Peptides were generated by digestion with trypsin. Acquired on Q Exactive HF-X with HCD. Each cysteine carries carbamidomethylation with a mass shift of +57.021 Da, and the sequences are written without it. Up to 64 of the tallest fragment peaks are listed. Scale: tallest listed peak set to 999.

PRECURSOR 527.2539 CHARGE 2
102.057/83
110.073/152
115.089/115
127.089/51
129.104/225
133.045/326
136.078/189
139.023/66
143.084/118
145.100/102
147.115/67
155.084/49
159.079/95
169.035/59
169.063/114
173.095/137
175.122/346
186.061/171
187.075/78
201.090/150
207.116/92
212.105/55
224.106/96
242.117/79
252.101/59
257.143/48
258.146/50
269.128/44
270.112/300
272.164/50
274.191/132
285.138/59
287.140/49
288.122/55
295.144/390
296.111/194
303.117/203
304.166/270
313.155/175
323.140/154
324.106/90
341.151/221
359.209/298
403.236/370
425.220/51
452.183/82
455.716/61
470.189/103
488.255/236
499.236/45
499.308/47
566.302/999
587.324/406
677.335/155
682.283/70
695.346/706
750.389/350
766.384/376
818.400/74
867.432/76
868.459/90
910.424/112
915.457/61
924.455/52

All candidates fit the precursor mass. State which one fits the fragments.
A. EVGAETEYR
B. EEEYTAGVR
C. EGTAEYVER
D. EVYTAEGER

Choose C, EGTAEYVER.

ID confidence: 0.99
Ions assigned:
175.122 y1 +R
304.166 y2 +E
403.236 y3 +V
566.302 y4 +Y
695.346 y5 +E
766.384 y6 +A
867.432 y7 +T
924.455 y8 +G
187.075 b2 +EG
288.122 b3 +T
287.140 y2-NH3
677.335 y5-H2O
169.063 b2-H2O
270.112 b3-H2O
341.151 b4-H2O
102.057 a1
159.079 a2
145.100 internal TA-CO
155.084 internal TA-H2O
173.095 internal TA
201.090 internal AE
136.078 imm. Y